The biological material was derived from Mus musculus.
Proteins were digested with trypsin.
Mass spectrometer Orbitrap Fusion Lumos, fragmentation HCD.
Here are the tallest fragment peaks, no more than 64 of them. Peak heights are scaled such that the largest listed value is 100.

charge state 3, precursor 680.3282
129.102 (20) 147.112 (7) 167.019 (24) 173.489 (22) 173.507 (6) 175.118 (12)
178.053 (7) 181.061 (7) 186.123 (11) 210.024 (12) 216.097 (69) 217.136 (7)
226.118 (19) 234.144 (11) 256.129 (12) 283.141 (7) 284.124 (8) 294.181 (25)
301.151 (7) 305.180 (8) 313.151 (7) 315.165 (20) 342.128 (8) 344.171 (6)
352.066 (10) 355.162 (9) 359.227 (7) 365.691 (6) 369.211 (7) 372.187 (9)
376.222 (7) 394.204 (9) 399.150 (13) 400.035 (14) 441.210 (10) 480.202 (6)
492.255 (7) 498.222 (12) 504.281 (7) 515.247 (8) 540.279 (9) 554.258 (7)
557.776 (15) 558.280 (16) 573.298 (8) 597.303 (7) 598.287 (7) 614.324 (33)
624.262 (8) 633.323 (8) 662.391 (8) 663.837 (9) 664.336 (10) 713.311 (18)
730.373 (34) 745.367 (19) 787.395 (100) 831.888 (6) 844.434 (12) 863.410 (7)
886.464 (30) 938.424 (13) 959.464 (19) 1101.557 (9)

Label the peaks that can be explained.
147.112: y1 +K, 234.144: y2 +S, 305.180: y3 +A, 376.222: y4 +A, 504.281: y5 +Q, 633.323: y6 +E, 730.373: y7 +P, 365.691: y7²⁺, 787.395: y8 +G, 394.204: y8²⁺, 886.464: y9 +V, 1101.557: y11 +SQ, 663.837: y13²⁺ +PQ, 216.097: b2 +SQ, 315.165: b3 +V, 372.187: b4 +G, 598.287: b6 +PE, 713.311: b7 +D, 938.424: b9 +PQ, 129.102: y1-H2O, 355.162: b4-NH3, 226.118: internal PQ, 284.124: internal GPE, 313.151: internal PQS, 342.128: internal PED, 399.150: internal GPED, 441.210: internal PQSQ, 540.279: internal PQSQV, 597.303: internal PQSQVG, 664.336: y13²⁺ iso1

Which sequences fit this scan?
SQVGPEDPQSQVGPEQAASK
Confidence: secure, 99%
Probably co-isolated: VDGKDVMPEVNR, charge 2, m/z 679.84; its peaks: 175.118: y1, 515.247: b5, 614.324: y5, 745.367: y6, 844.434: y7, 959.464: y8